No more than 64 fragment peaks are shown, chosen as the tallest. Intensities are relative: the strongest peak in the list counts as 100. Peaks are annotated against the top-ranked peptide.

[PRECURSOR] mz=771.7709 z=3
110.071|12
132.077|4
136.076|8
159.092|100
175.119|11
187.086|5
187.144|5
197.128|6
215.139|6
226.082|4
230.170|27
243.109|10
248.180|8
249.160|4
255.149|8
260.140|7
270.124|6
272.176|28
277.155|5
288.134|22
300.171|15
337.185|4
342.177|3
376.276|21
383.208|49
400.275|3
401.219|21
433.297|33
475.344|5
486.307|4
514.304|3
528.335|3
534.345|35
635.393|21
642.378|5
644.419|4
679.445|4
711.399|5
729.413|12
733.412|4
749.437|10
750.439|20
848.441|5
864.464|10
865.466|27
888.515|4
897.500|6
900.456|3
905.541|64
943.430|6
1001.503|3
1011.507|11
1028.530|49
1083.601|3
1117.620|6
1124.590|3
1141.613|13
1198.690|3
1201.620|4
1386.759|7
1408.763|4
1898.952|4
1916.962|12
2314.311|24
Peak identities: [(175.119, "y1"), (679.445, "y3"), (905.541, "y5"), (1117.620, "y7"), (400.275, "b2"), (528.335, "b3"), (642.378, "b4"), (729.413, "b5"), (897.500, "b7"), (1083.601, "b9"), (1408.763, "b12"), (888.515, "y5-NH3"), (711.399, "b5-H2O"), (230.170, "intact tag")]
Candidate peptides:
* (+229.16)-GLQNSPAVSLPDPEFK(+229.16)R [0.99]
PTMs: a TMT 6/10/11-plex tag on the N-terminus and a TMT 6/10/11-plex tag on K16; Explained intensity: 19%; Bond coverage: 10 of 16; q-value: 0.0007; Protein: Microtubule-associated serine/threonine-protein kinase 4 (MAST4, O15021); Location: 1882-1898; Protein's organism: Homo sapiens; Stretches of unproven order: G1-L2, P6-A7, V8-S9, P11-D12, P13-E14, F15-K16

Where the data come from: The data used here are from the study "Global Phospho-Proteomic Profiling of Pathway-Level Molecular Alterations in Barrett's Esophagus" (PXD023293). The sample originates from Homo sapiens. The sample: material: esophageal biopsy; multiplexed: Barrett's esophagus, paired adjacent normal and non-Barrett's control biopsies. Enzyme: trypsin. Analysis was carried out on Q Exactive HF-X. The peak lists were processed by MaxQuant, which moves fragments of known charge to their 1+ m/z.